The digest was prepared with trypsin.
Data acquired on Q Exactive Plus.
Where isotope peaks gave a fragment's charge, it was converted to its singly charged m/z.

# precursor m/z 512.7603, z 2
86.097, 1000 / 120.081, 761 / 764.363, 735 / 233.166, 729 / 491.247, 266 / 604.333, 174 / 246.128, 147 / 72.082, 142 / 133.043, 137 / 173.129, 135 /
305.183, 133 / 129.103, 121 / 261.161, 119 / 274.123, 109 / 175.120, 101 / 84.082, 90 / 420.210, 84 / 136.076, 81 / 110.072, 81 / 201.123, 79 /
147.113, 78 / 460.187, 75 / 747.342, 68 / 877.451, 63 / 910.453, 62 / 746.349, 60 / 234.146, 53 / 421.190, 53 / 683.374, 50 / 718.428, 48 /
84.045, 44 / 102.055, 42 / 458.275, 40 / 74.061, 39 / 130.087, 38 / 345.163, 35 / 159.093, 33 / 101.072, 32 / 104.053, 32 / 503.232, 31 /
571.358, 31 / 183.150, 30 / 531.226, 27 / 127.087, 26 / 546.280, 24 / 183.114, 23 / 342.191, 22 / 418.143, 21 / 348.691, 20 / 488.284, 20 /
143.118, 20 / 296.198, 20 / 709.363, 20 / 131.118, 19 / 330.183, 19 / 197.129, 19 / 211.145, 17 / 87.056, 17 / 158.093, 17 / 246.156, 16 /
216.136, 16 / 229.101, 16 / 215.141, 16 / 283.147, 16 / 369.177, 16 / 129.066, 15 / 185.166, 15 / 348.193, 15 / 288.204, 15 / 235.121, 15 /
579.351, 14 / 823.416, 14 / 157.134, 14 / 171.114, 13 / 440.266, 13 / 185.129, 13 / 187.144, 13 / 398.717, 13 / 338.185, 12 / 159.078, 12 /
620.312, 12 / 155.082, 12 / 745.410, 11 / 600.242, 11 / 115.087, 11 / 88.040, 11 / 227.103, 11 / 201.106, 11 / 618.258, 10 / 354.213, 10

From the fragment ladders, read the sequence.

The neutral mass of the precursor (m/z 512.7603, 2+) is 1023.506 Da.

The y series is read from the C-terminus and starts from water plus a proton (19.018):
y1 147.113: +128.095 = K
y2 234.146: +87.033 = S
y3 305.183: +71.037 = A
y4 420.210: +115.027 = D
y5 491.247: +71.037 = A
y6 604.333: +113.086 = L/I
y7 764.363: +160.030 = C(+57.02)
y8 877.451: +113.088 = L/I
Mass difference, last y ion to MH+: 147.06 = F

We read the b series from the N-terminus, starting from a proton (1.007):
b2 261.161: +260.154 = perhaps F + L/I (order unknown)
b3 421.190: +160.029 = C(+57.02)

FIC[Carbamidomethyl]IADASK is the matched peptide, and its calculated mass is 1023.506 Da. The masses do not tell L from I, so that choice is not read from the ladders.

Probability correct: 99%
Fragment ions:
| m/z | ion |
|---|---|
| 86.10 | imm L/I |
| 120.08 | imm F |
| 764.36 | y7 |
| 233.17 | a2 |
| 491.25 | y5 |
| 604.33 | y6 |
| 246.13 | y5^2 |
| 133.04 | imm C(cam) |
| 305.18 | y3 |
| 129.10 | y1-H2O |
| 261.16 | b2 |
| 274.12 | internal-IC[Carbamidomethyl] |
| 84.08 | imm K-NH3 |
| 420.21 | y4 |
| 147.11 | y1 |
| 460.19 | internal-C[Carbamidomethyl]IAD |
| 747.34 | y7-NH3 |
| 877.45 | y8 |
| 746.35 | y7-H2O |
| 234.15 | y2 |
| 421.19 | b3 |
| 130.09 | y1-NH3 |
| 345.16 | internal-C[Carbamidomethyl]IA |
| 216.14 | y2-H2O |
| 157.13 | internal-IA-CO |
| 185.13 | internal-IA |
| 159.08 | internal-AS |
| 88.04 | imm D |